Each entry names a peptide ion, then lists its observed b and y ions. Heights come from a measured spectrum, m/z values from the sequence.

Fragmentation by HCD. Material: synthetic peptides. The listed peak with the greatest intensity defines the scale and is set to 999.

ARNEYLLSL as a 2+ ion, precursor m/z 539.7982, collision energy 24
132.102	150	y1
219.134	789	y2
317.651	20	b5(2+)
332.218	80	y3
374.193	90	b6(2+)
430.735	80	b7(2+)
445.302	10	y4
471.231	30	b4
474.251	140	b8(2+)
634.294	120	b5
747.378	539	b6
860.462	999	b7
947.495	190	b8

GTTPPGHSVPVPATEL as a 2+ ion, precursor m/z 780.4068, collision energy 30
132.102	40	y1
159.076	10	b2
261.145	60	y2
362.192	170	y3
433.229	20	y4
466.235	40	b10(2+)
515.769	20	b11(2+)
530.282	999	y5
564.296	30	b12(2+)
599.814	20	b13(2+)
629.350	10	y6
648.310	80	b7
650.338	10	b14(2+)
650.848	30	y13(2+)
726.403	80	y7
735.342	80	b8
834.410	340	b9
931.463	60	b10
1030.532	739	b11
1198.621	80	b13
1203.637	30	y12
1299.669	40	b14
1300.690	80	y13

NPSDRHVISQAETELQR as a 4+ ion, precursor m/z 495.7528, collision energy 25
175.119	110	y1
208.634	60	y3(2+)
212.103	30	b2
273.156	20	y4(2+)
303.178	250	y2
323.680	170	y5(2+)
354.165	20	b6(2+)
378.860	40	b10(3+)
388.201	10	y6(2+)
402.539	30	b11(3+)
403.699	80	b7(2+)
414.162	20	b4
416.262	649	y3
445.553	20	b12(3+)
460.241	100	b8(2+)
479.236	100	b13(3+)
487.749	50	y8(2+)
503.757	100	b9(2+)
522.250	20	b14(3+)
545.304	460	y4
567.786	709	b10(2+)
590.303	10	y15(3+)
603.305	999	b11(2+)
646.352	859	y5
667.826	529	b12(2+)
707.322	50	b6
718.350	90	b13(2+)
775.394	90	y6
782.871	100	b14(2+)
806.390	40	b7
846.432	20	y7
919.474	50	b8

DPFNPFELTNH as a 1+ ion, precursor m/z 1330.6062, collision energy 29
156.077	120	y1
270.120	130	y2
360.155	110	b3
371.167	200	y3
474.198	440	b4
484.251	370	y4
571.251	100	b5
613.294	220	y5
718.320	140	b6
847.362	430	b7
857.415	909	y7
960.446	400	b8
971.458	300	y8
1061.494	270	b9
1118.526	130	y9
1175.537	80	b10
1215.579	999	y10

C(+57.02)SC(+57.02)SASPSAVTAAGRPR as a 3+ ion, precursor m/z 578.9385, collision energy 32
175.119	50	y1
248.070	210	b2
272.172	60	y2
408.101	100	b3
449.764	30	y9(2+)
493.281	30	y10(2+)
541.807	509	y11(2+)
556.331	40	y5
585.323	559	y12(2+)
620.841	450	y13(2+)
627.369	30	y6
664.357	999	y14(2+)
728.416	60	y7
744.373	919	y15(2+)
787.889	330	y16(2+)
1082.607	30	y11

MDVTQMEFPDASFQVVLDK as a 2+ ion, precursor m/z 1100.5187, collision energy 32
147.113	160	y1
247.075	769	b2
262.140	330	y2
346.143	460	b3
375.224	400	y3
447.191	280	b4
474.292	410	y4
573.361	250	y5
575.249	260	b5
609.822	30	y11(2+)
701.419	160	y6
706.290	160	b6
835.332	100	b7
848.488	90	y7
935.520	120	y8
982.401	30	b8
1006.557	140	y9
1121.584	80	y10
1218.636	999	y11
1365.705	370	y12
1494.747	160	y13
1625.788	110	y14

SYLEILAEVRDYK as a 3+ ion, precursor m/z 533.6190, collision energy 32
147.113	250	y1
251.103	999	b2
310.176	959	y2
340.690	40	y5(2+)
364.187	130	b3
405.211	20	y6(2+)
425.203	40	y3
440.730	100	y7(2+)
493.229	70	b4
497.272	360	y8(2+)
553.814	460	y9(2+)
581.304	100	y4
618.335	490	y10(2+)
674.877	729	y11(2+)
680.373	290	y5
756.409	30	y12(2+)
809.415	330	y6
880.452	859	y7
993.536	629	y8
1106.620	200	y9
1235.663	30	y10

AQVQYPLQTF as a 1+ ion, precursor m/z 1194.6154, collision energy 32
166.086	110	y1
200.103	609	b2
299.171	250	b3
395.193	230	y3
427.230	290	b4
590.293	330	b5
605.329	999	y5
768.393	410	y6
800.430	60	b7

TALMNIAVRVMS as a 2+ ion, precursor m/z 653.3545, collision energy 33
106.050	40	y1
173.092	639	b2
237.090	70	y2
286.176	579	b3
485.779	130	b9(2+)
492.260	260	y4
531.260	70	b5
591.328	250	y5
644.344	100	b6
662.365	999	y6
775.449	320	y7
889.492	829	y8
970.550	60	b9
1020.533	659	y9
1069.619	80	b10
1133.617	150	y10

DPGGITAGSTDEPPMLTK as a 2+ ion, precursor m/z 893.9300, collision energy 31
147.113	50	y1
213.087	60	b2
248.160	90	y2
270.108	120	b3
327.130	609	b4
361.245	70	y3
440.214	210	b5
541.262	120	b6
589.338	110	y5
612.299	100	b7
669.320	60	b8
686.391	999	y6
815.433	160	y7
930.460	80	y8
1031.508	100	y9
1101.469	60	b12
1118.540	80	y10
1175.561	360	y11
1246.598	210	y12
1347.646	410	y13

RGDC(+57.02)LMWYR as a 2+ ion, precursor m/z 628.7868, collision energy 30
175.119	999	y1
214.130	30	b2
301.639	40	b5(2+)
329.157	949	b3
338.182	110	y2
460.199	40	b7(2+)
489.187	120	b4
524.262	100	y3
602.271	220	b5
655.302	120	y4
733.312	749	b6
768.386	140	y5
919.391	559	b7
928.417	849	y6
1043.444	90	y7
1082.455	450	b8
1100.465	430	y8

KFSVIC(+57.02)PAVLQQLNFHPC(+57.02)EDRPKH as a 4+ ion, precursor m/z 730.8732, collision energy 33
156.077	939	y1
269.166	70	y4(2+)
276.171	60	b2
288.181	40	b5(2+)
363.203	40	b3
368.197	490	b6(2+)
381.224	80	y3
416.723	240	b7(2+)
452.241	270	b8(2+)
462.271	180	b4
471.217	50	y7(2+)
501.776	70	b9(2+)
519.743	270	y8(2+)
537.326	310	y4
558.318	30	b10(2+)
575.355	509	b5
588.272	200	y9(2+)
640.316	70	y15(3+)
652.353	110	y5
661.807	100	y10(2+)
718.828	260	y11(2+)
729.369	30	y18(3+)
735.386	889	b6
775.370	519	y12(2+)
781.395	90	y6
839.399	370	y13(2+)
882.441	90	y22(3+)
903.476	999	b8
941.426	70	y7
959.971	490	y15(2+)
1002.544	490	b9
1009.505	190	y16(2+)
1038.479	999	y8
1045.023	40	y17(2+)
1093.550	60	y18(2+)
1115.628	110	b10
1175.537	170	y9
1322.606	40	y10
1436.649	30	y11

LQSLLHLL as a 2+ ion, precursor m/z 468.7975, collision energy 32
132.102	180	y1
242.150	719	b2
245.186	170	y2
329.182	180	b3
382.245	999	y3
403.250	250	b7(2+)
442.266	70	b4
495.329	320	y4
608.413	130	y5
692.409	170	b6
695.445	989	y6
805.493	110	b7
823.504	160	y7

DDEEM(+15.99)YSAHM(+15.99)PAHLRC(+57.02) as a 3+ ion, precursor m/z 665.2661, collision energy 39
179.048	400	y1
231.061	380	b2
293.150	50	y4(2+)
335.150	80	y2
360.104	120	b3
377.195	80	y6(2+)
448.234	150	y3
450.713	40	y7(2+)
489.146	50	b4
519.242	70	y8(2+)
554.761	20	y9(2+)
585.293	200	y4
598.277	60	y10(2+)
656.330	100	y5
679.808	40	y11(2+)
753.382	999	y6
900.418	90	y7
1108.514	30	y9